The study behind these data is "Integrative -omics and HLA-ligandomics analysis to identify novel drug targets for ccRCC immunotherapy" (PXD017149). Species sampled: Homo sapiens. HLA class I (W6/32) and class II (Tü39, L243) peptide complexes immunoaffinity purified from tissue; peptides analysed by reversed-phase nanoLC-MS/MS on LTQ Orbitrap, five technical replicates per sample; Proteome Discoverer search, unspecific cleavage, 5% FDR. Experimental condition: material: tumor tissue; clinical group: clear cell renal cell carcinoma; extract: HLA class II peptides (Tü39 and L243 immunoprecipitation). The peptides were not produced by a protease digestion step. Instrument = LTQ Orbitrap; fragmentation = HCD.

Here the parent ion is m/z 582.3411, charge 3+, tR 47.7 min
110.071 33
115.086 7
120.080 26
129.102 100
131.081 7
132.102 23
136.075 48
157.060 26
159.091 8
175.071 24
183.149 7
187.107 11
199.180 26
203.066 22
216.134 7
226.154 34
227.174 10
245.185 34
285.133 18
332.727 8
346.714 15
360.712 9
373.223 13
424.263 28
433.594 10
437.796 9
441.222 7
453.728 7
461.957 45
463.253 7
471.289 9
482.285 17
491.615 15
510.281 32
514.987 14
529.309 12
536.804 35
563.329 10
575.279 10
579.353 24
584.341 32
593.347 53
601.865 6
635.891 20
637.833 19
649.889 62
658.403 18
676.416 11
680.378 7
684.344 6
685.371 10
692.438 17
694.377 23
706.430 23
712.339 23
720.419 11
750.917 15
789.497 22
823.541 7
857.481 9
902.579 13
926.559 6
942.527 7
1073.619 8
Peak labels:
  110.071 imm H
  120.080 imm F
  132.102 y1
  175.071 a2
  203.066 b2
  227.174 y2-18
  245.185 y2
  373.223 PKF internal
  510.281 PKFH internal
  514.987 y13^3
  563.329 PLHSK internal
  575.279 b5
  637.833 b11^2
  676.416 PLHSKI internal
  684.344 a6
  685.371 b12-18^2
  694.377 b12^2
  712.339 b6
  720.419 PKFHPL internal
  750.917 b13^2
  823.541 y7
Proposed sequence: SDPKFHPLHSKIIII - 99%
Elemental formula: C83H133N21O20 | Monoisotopic mass: 1744.0036 Da | Error: -1.2 ppm | Cleavages seen: 8 of 14 | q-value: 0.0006 | From protein: Insulin-like growth factor-binding protein 3 (IGFBP3, P17936) | Protein positions: 161-175 | Protein's organism: Homo sapiens | Precursor neutral mass: 1744.001 Da | Residues whose order the peaks leave open: S1-D2, P3-F5, P7-L8, H9-K11